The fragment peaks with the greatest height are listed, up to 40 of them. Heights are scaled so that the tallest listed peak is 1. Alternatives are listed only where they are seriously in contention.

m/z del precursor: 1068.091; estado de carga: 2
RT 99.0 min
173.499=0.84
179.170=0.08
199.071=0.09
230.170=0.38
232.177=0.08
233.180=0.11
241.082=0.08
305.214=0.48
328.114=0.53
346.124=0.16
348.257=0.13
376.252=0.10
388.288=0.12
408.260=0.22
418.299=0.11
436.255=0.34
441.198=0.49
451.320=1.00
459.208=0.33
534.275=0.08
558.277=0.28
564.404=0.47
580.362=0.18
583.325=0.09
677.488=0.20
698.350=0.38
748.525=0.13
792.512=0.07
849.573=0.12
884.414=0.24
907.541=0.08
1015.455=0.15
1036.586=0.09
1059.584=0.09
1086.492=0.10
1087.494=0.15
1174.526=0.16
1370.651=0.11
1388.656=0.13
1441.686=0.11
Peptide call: (+304.21)-MFDGEMASLTAILK(+304.21)
ID confidence: very high, 99%
Not ruled out: none close
Protein: protein-ribulosamine 3-kinase (Fn3krp, F7F739)
Species: Rattus norvegicus
Observed mass: 2134.167 Da
Peaks accounted for:
173.499=0.84 unassigned
179.170=0.08 unassigned
199.071=0.09 unassigned
230.170=0.38 unassigned
232.177=0.08 unassigned
233.180=0.11 unassigned
241.082=0.08 unassigned
305.214=0.48 intact tag
328.114=0.53 unassigned
346.124=0.16 unassigned
348.257=0.13 unassigned
376.252=0.10 unassigned
388.288=0.12 unassigned
408.260=0.22 a1
418.299=0.11 unassigned
436.255=0.34 b1
441.198=0.49 unassigned
451.320=1.00 y1
459.208=0.33 unassigned
534.275=0.08 unassigned
558.277=0.28 unassigned
564.404=0.47 y2
580.362=0.18 unassigned
583.325=0.09 b2
677.488=0.20 y3
698.350=0.38 b3
748.525=0.13 y4
792.512=0.07 unassigned
849.573=0.12 y5
884.414=0.24 b5
907.541=0.08 unassigned
1015.455=0.15 b6
1036.586=0.09 unassigned
1059.584=0.09 parent-NH3(2+)
1086.492=0.10 b7
1087.494=0.15 unassigned
1174.526=0.16 unassigned
1370.651=0.11 unassigned
1388.656=0.13 unassigned
1441.686=0.11 unassigned

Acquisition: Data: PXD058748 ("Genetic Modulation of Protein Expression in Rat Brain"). The material is from Rattus norvegicus. The sample: material: whole brain. Proteolysis was carried out with trypsin. Acquired on Orbitrap Fusion with HCD.